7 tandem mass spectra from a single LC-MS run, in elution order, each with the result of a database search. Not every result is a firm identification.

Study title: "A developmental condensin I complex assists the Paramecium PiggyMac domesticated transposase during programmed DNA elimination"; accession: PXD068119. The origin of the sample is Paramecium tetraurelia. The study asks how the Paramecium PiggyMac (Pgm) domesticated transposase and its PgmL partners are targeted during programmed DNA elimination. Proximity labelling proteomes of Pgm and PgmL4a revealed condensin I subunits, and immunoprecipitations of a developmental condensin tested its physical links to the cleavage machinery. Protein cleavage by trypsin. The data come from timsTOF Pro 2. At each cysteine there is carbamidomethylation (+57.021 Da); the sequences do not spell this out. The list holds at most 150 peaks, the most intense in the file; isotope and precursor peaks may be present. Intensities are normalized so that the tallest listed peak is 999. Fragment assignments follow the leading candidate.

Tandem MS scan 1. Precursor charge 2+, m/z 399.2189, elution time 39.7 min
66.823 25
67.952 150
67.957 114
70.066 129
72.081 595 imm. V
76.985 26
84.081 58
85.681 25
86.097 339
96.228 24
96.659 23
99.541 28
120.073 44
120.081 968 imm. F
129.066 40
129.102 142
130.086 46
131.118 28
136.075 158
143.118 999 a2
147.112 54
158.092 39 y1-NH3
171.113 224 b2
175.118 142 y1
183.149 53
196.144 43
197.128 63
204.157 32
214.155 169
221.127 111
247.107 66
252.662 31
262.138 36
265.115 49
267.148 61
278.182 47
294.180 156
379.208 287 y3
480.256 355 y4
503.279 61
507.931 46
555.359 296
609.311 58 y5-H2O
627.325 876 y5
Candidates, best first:
1) AVFTGFR (possible, 60%)

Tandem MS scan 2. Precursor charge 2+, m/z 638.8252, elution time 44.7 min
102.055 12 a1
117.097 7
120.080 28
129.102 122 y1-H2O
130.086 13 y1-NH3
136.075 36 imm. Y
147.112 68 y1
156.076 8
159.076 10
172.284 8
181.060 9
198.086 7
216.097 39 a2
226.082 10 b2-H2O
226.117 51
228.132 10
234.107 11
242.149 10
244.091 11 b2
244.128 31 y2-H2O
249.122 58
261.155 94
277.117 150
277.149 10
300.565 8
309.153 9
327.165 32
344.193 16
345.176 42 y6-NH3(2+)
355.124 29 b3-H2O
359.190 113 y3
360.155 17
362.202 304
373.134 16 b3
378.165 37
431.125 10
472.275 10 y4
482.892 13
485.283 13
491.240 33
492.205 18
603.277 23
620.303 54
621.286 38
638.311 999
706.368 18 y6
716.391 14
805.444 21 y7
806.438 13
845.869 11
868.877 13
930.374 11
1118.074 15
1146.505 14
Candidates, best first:
1) ENEVVYAIPDK (probable, 95%)

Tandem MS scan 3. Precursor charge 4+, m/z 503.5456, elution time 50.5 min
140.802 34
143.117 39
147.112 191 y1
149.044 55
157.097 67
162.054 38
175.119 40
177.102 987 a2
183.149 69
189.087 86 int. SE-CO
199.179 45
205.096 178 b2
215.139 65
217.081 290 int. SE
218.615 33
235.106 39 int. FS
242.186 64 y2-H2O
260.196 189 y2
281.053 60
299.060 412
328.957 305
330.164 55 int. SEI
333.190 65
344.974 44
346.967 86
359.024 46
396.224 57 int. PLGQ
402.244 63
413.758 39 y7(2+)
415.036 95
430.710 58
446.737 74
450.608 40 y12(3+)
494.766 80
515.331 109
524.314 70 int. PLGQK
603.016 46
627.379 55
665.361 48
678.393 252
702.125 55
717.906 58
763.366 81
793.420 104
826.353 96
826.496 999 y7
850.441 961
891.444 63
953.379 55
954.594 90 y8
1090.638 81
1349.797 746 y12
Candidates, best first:
1) GFSEIKPLGQKPENLIIK (probable, 90%)
Likely also present: GVGDYINLR, 2+, precursor 503.77. Ions: b2 157.097, y1 175.119, y3 402.244, y4 515.331, y5 678.393, y6 793.420, y7 850.441

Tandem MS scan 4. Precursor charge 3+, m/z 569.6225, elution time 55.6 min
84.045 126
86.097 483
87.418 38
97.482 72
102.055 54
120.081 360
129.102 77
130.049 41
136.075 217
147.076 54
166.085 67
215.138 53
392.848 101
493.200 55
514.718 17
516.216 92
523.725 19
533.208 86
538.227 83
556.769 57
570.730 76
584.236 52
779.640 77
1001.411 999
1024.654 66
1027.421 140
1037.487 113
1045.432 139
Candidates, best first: unassigned

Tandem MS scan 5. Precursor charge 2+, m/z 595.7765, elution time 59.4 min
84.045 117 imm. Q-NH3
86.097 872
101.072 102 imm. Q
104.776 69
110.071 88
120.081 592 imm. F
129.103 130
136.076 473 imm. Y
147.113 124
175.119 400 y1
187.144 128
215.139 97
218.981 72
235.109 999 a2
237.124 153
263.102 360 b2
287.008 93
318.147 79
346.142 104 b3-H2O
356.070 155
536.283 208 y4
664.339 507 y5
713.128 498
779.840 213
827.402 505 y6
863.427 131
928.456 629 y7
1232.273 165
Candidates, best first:
1) DFTYQFVDR (probable, 95%)

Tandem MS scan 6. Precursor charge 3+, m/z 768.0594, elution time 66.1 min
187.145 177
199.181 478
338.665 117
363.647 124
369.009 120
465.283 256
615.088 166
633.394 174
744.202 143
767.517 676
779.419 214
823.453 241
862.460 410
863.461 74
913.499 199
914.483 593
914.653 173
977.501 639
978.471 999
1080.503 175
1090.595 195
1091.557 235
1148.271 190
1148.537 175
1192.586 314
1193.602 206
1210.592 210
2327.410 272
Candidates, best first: none found

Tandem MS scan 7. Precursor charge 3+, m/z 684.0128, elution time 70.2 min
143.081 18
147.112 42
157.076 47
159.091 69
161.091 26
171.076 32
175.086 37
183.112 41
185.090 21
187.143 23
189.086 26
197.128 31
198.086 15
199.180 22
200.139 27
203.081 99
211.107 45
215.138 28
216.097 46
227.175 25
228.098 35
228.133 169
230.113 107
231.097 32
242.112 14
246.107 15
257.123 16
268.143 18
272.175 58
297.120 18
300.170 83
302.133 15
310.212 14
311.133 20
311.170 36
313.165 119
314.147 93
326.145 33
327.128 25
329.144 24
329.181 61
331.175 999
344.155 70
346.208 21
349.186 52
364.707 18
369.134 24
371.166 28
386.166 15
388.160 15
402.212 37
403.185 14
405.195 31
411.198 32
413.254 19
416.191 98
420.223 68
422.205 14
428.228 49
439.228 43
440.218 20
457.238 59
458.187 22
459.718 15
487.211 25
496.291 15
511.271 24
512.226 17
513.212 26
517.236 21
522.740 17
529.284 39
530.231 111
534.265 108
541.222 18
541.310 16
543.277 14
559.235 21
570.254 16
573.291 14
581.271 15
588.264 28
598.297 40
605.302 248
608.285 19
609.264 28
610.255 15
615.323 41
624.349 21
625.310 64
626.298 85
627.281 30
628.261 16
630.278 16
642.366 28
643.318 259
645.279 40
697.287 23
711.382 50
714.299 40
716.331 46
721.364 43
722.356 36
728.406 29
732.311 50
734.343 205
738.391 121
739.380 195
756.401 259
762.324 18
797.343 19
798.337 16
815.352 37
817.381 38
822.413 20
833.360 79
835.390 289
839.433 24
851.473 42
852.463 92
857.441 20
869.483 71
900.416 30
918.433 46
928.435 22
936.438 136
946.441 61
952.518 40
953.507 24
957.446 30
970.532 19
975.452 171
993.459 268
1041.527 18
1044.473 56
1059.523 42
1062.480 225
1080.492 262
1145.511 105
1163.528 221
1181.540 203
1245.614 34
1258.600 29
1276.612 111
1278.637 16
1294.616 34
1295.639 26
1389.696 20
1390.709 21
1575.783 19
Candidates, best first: unknown